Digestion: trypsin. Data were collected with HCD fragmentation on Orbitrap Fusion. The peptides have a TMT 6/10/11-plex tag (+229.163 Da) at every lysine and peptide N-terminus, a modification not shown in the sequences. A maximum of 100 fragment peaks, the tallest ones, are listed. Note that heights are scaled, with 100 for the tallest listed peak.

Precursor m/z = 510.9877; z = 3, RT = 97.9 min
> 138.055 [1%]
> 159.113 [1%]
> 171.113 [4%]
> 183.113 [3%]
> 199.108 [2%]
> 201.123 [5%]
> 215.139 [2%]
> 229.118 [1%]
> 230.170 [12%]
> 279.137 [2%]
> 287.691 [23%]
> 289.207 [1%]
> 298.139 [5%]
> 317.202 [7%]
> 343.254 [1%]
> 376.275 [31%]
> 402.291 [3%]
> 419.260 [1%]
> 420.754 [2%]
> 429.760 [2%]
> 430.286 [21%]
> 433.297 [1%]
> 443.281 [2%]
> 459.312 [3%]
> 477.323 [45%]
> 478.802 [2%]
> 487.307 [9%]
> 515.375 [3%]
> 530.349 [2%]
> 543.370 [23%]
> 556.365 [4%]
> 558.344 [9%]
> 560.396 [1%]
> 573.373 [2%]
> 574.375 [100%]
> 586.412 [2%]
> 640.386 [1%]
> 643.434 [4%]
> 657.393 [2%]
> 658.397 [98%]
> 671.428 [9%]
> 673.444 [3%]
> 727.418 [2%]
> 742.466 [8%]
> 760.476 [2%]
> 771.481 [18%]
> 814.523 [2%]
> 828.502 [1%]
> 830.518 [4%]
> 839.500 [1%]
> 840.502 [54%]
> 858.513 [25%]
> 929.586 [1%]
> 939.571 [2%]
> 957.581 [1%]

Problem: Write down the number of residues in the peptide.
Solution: Its length is 10 residues.

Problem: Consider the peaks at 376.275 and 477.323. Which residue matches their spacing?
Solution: Gap: 101.048 | Match: threonine (T) | Residue mass: 101.048

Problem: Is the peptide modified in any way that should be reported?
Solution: No modifications to list.

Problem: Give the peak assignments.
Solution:
ion	m/z
y3	574.38
b4	658.40
b6-H2O	840.50
y2	477.32
y1	376.28
b6	858.51
b3	543.37
y3++	287.69
b2	430.29
b5	771.48
cleaved tag	230.17
y5-H2O	742.47
b1	317.20
IS internal	201.12
y3-H2O	556.37
PT-CO internal	171.11
a6	830.52
a2	402.29
y2-H2O	459.31
a3	515.38
IS-H2O internal	183.11
y4	673.44
b7-H2O	939.57
PT internal	199.11
y5	760.48
LD internal	229.12
a7	929.59
b7	957.58
b4-H2O	640.39
a1	289.21

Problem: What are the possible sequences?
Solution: SLLDISVPTK [0.99]

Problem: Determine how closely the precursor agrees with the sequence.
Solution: Theoretical m/z 510.9884; mass error -1.4 ppm.

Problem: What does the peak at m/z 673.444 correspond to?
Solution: The ion y4 gives the peak at m/z 673.444; it corresponds to the last 4 residues (VPTK), charge 1+.